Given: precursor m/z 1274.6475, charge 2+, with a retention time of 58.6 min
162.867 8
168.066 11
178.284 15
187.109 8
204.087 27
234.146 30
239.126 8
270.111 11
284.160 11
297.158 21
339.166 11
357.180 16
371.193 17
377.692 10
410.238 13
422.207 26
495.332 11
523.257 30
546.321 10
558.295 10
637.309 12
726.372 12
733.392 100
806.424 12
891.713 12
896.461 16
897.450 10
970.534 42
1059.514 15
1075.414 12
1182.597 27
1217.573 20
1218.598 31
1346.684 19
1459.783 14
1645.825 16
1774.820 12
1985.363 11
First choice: VSSTLSSLEGELKGTYYPLTGMSK (very likely, 90%)
Theoretical neutral mass: 2547.2778 Da; Precursor mass error: +1.0 ppm; Matched intensity: 38%; Backbone bonds with an ion: 8 of 23; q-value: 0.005; Order taken from the database: V1-S2, S3-K13, G14-T15, P18-L19, G21-M22, S23-K24
Explained peaks:
162.867 8 unassigned
168.066 11 unassigned
178.284 15 unassigned
187.109 8 b2
204.087 27 unassigned
234.146 30 y2
239.126 8 unassigned
270.111 11 unassigned
284.160 11 unassigned
297.158 21 unassigned
339.166 11 unassigned
357.180 16 b4-H2O
371.193 17 unassigned
377.692 10 unassigned
410.238 13 unassigned
422.207 26 y4
495.332 11 unassigned
523.257 30 y5
546.321 10 unassigned
558.295 10 unassigned
637.309 12 unassigned
726.372 12 unassigned
733.392 100 y7
806.424 12 unassigned
891.713 12 unassigned
896.461 16 y8
897.450 10 unassigned
970.534 42 unassigned
1059.514 15 y9
1075.414 12 unassigned
1182.597 27 unassigned
1217.573 20 y11
1218.598 31 unassigned
1346.684 19 unassigned
1459.783 14 unassigned
1645.825 16 unassigned
1774.820 12 unassigned
1985.363 11 unassigned

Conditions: Digestion enzyme: trypsin. Run on Orbitrap Fusion Lumos.